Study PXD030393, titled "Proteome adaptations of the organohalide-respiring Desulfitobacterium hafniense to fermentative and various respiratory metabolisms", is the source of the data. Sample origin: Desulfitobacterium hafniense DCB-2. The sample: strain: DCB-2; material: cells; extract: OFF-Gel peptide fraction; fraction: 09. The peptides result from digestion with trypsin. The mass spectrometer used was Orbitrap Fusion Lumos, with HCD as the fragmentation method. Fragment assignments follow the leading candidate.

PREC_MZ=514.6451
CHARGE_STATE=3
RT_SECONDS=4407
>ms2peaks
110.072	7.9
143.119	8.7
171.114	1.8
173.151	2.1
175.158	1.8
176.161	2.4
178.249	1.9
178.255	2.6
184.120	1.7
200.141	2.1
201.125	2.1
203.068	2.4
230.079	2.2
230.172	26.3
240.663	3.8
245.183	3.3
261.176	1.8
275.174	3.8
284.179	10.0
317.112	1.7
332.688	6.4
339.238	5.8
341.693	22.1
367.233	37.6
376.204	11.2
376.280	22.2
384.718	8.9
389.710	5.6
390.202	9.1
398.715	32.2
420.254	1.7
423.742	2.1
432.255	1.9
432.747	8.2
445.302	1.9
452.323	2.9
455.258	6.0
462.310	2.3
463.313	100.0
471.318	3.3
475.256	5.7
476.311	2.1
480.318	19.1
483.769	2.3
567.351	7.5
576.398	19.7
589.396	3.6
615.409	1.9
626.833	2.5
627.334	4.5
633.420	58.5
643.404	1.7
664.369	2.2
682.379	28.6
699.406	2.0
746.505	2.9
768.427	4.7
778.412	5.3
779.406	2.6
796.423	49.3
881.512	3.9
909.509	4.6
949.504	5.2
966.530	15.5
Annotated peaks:
376.28  y1+
463.31  y2+
576.40  y3+
633.42  y4+
746.51  y5+
367.23  b1+
184.12  b1++
480.32  b2+
240.66  b2++
567.35  b3+
284.18  b3++
682.38  b4+
341.69  b4++
796.42  b5+
398.72  b5++
909.51  b6+
455.26  b6++
966.53  b7+
483.77  b7++
445.30  y2-H2O+
615.41  y4-H2O+
462.31  b2-H2O+
275.17  b3-H2O++
664.37  b4-H2O+
332.69  b4-H2O++
778.41  b5-H2O+
389.71  b5-H2O++
390.20  b5-NH3++
949.50  b7-NH3+
475.26  b7-NH3++
339.24  a1+
452.32  a2+
768.43  a5+
881.51  a6+
143.12  internal-LG-CO
171.11  internal-LG
201.13  internal-LS
203.07  internal-SD
230.08  internal-DN
317.11  internal-SDN
110.07  imm(H)
230.17  intact tag
Interpretation: (tmt)-HLSDNLGISK(tmt) - very high, 99%
Chemical formula: C62[13C]8H118N16[15N]2O20
Share of listed intensity explained: 88%
Cleavages seen: 9 of 9
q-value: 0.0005
Protein: Sigma54 specific transcriptional regulator, Fis family (Dhaf_3047, B8G009)
Location: 232-241
Species: Desulfitobacterium hafniense